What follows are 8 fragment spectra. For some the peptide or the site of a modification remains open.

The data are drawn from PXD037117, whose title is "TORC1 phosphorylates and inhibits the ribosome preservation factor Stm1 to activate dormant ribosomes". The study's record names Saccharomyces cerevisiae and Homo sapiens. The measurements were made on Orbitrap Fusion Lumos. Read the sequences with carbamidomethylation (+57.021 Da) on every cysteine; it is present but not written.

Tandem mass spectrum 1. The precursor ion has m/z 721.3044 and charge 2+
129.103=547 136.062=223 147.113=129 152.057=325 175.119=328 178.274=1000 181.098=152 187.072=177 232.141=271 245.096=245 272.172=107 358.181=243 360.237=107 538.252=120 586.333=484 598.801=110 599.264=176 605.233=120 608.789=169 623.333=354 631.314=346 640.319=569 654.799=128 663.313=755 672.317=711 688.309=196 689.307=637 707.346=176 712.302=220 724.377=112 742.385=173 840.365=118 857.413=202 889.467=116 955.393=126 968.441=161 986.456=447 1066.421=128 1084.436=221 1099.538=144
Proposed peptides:
1) M(ox)PIEDSS(ph)PEKGR (85%)
2) M(ox)PIEDS(ph)SPEKGR (10%)
These differ only in where the modification sits.
Chemical formula: C55H93N16O25PS
Cleavages seen: 8 of 11
Annotation (top candidate):
y(1): 175.12
y(2): 232.14
y(3): 360.24
y(5): 586.33
y(7): 840.37
y(8): 955.39
y(9): 1084.44
y(10)^2: 599.26
b(2): 245.10
b(3): 358.18
y(7)-H3PO4: 742.39
y(8)-H3PO4: 857.41
y(9)-H3PO4: 986.46
y(9)-H2O: 1066.42
y(10)-H3PO4: 1099.54
y(11)-H3PO4^2: 598.80
b(2)-CH4SO: 181.10
b(5)-CH4SO: 538.25
p-H3PO4^2: 672.32
p-CH4SO^2: 689.31
p-H2O^2: 712.30

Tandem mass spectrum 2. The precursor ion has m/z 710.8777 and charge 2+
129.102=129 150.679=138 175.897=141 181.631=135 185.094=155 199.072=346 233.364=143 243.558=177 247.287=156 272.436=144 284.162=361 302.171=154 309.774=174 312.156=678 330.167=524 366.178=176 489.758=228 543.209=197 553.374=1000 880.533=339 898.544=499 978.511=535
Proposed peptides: no confident match

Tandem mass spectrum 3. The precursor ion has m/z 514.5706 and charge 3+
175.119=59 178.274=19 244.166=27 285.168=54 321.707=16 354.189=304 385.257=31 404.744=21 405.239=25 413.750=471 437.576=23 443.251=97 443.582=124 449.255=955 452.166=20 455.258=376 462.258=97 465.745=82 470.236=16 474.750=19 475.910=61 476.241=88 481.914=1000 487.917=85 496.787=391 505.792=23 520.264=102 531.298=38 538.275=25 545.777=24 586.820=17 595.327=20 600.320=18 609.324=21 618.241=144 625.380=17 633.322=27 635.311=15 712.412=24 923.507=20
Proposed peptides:
1) RQS(ph)PS(ph)PSTRPIR (98%)
Chemical formula: C57H102N22O24P2
Cleavages seen: 6 of 11
Annotation:
y(1): 175.12
y(3): 385.26
y(5)^2: 321.71
y(7)^2: 413.75
y(9)^2: 545.78
b(2): 285.17
b(3): 452.17
y(5)-NH3: 625.38
y(6)-NH3: 712.41
y(7)-H2O^2: 404.74
y(7)-NH3^2: 405.24
y(9)-H3PO4^2: 496.79
b(3)-H3PO4: 354.19
b(5)-H3PO4: 618.24
b(11)-H3PO4^2: 635.31
p-H3PO4^3: 481.91

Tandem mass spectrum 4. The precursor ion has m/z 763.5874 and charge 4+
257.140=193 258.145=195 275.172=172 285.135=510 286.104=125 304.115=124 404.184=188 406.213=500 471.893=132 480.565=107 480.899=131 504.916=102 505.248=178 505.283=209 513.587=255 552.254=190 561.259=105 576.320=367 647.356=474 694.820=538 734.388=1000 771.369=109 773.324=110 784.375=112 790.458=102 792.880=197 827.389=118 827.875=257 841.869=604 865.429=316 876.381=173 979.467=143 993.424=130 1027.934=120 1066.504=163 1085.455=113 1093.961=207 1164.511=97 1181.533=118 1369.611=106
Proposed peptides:
1) HFHASQCPRPTS(ph)PVSTDSNMSAAVMQK (80%)
2) HFHAS(ph)QCPRPTSPVSTDSNMSAAVMQK (10%)
3) HFHASQCPRPT(ph)SPVSTDSNMSAAVMQK (5%)
These differ only in where the modification sits.
Annotation (top candidate):
y(2): 275.17
y(3): 406.21
y(4): 505.28
y(5): 576.32
y(6): 647.36
y(7): 734.39
y(8): 865.43
y(9): 979.47
y(10): 1066.50
y(11): 1181.53
y(13): 1369.61
b(2): 285.14
b(9)^2: 561.26
b(14)^2: 841.87
b(17)^2: 993.42
b(19)^2: 1093.96
b(20)^3: 773.32
y(2)-NH3: 258.15
y(11)-NH3: 1164.51
b(3)-H2O: 404.18
b(9)-H2O^2: 552.25
b(12)-H3PO4^2: 694.82
b(14)-H3PO4^2: 792.88
b(15)-H2O^2: 876.38
b(18)-H2O^2: 1027.93
b(19)-NH3^2: 1085.46
a(2): 257.14
int(STD-H2O): 286.10
int(STD): 304.12

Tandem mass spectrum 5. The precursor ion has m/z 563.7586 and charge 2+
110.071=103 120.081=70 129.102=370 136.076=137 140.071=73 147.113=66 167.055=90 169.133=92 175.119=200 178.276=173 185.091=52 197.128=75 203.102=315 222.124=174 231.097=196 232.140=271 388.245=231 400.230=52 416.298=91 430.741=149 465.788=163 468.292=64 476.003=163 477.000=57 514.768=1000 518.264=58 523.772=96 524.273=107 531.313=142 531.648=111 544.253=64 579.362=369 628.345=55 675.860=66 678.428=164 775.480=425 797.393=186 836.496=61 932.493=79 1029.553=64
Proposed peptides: not identified

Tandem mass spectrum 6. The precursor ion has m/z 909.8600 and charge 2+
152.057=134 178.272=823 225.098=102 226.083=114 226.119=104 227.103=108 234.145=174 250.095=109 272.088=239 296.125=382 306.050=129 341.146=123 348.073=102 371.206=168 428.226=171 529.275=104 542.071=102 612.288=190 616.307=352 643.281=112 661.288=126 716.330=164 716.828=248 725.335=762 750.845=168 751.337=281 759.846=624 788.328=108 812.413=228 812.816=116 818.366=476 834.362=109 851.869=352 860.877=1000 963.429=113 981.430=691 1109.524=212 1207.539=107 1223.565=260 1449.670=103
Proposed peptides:
1) SDS(ph)PENKYSDSTGHSK (95%)
Chemical formula: C70H108N21O34P
Cleavages seen: 10 of 15
Annotation:
y(2): 234.15
y(3): 371.21
y(4): 428.23
y(5): 529.28
y(6): 616.31
y(8): 818.37
y(9): 981.43
y(10): 1109.52
y(11): 1223.57
y(11)^2: 612.29
y(13): 1449.67
y(13)^2: 725.34
y(13)-H2O^2: 716.33
y(13)-NH3^2: 716.83
y(14)-H3PO4^2: 759.85
b(3)-H3PO4: 272.09
p-H3PO4^2: 860.88
int(HS): 225.10
int(PE): 227.10
int(PEN): 341.15

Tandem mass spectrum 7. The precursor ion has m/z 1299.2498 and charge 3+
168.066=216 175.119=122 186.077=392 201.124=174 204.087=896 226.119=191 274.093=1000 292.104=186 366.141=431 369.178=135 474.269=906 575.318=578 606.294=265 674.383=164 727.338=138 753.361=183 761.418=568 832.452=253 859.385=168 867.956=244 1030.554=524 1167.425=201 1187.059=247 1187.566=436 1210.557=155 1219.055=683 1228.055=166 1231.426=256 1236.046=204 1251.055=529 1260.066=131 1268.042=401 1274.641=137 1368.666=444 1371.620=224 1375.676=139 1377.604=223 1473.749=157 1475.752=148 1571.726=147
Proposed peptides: none found

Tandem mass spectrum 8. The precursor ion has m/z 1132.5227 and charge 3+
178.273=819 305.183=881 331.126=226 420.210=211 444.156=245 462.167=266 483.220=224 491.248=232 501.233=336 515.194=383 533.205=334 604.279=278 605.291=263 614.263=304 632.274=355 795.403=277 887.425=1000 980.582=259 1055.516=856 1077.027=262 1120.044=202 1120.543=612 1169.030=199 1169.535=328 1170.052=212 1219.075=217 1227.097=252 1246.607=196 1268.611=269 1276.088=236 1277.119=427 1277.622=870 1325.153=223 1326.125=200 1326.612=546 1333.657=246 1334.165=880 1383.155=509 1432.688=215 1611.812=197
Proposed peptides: unidentified